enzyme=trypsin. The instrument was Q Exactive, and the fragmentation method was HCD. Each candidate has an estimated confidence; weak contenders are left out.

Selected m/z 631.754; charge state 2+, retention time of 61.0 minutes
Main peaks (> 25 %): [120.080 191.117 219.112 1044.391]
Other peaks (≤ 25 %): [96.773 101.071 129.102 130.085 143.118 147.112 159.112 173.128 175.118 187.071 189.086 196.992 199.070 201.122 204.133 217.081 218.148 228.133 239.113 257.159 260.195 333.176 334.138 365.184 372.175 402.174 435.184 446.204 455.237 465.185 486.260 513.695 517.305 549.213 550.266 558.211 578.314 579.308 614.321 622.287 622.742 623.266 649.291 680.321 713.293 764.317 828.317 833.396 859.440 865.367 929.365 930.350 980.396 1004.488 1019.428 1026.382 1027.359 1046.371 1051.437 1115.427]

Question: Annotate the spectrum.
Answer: {"y1": 147.112, "y2": 218.148, "y3": 365.184, "y5": 550.266, "y6": 713.293, "y7": 828.317, "y8": 929.365, "y8^2": 465.185, "y9": 1044.391, "y10": 1115.427, "y10^2": 558.211, "b2": 219.112, "b3": 334.138, "b4": 435.184, "y1-18": 129.102, "y1-17": 130.085, "y2-17": 201.122, "y6-64": 649.291, "y7-64": 764.317, "y8-64": 865.367, "y9-64": 980.396, "y9-18": 1026.382, "y9-18^2": 513.695, "y10-64": 1051.437, "y10-18^2": 549.213, "a2": 191.117, "precursor-18^2": 622.742, "int AD": 187.071, "int DT-28": 189.086, "int DT-18": 199.070, "int DT": 217.081, "immonium Q": 101.071, "immonium F": 120.080}

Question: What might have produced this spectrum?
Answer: FADTDM[Dioxidation]GQM[Oxidation]AK
Confidence: probable, 90%

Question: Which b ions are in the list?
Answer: b2, b3 and b4.

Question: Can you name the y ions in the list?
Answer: y1, y2, y3, y5, y6, y7, y8, y9 and y10.

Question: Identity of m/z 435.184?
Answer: That peak, m/z 435.184, is b4: the first 4 residues (FADT), charge 1+.

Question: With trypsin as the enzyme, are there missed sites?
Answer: Missed sites: 0.